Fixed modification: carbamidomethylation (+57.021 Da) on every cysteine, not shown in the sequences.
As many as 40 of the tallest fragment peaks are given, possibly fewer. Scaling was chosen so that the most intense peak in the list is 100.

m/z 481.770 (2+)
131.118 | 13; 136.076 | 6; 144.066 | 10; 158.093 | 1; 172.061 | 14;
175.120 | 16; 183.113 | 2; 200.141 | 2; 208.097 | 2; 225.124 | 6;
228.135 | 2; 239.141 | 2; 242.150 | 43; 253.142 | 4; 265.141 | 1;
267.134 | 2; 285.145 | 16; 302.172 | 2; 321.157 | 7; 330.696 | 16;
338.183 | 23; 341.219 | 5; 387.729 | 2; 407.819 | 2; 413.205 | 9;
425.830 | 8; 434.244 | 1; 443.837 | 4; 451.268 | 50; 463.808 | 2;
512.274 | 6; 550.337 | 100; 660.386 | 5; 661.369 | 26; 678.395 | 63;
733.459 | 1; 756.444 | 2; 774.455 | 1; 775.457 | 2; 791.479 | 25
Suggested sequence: (+42.01)-ELQVLYR (confidence 0.99)
PTMs: acetylation on the N-terminus
Explained intensity: 86%
Cleavages seen: 6 of 6
Neutral mass: 961.525 Da
Stretches of unproven order: none
Fragment matches: [(550.34, "y4"), (678.40, "y5"), (451.27, "y3"), (242.15, "int LQ"), (661.37, "y5-NH3"), (791.48, "y6"), (338.18, "y2"), (285.15, "b2"), (175.12, "y1"), (172.06, "b1"), (144.07, "a1"), (413.21, "b3"), (321.16, "y2-NH3"), (136.08, "immonium Y"), (512.27, "b4"), (341.22, "int LQV"), (267.13, "b2-H2O"), (387.73, "y6-NH3^2+"), (228.14, "int QV"), (200.14, "int QV-CO"), (158.09, "y1-NH3"), (774.46, "y6-NH3"), (434.24, "y3-NH3")]

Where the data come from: Sample organism: Homo sapiens. Digestion enzyme: trypsin. The fragments were produced by HCD.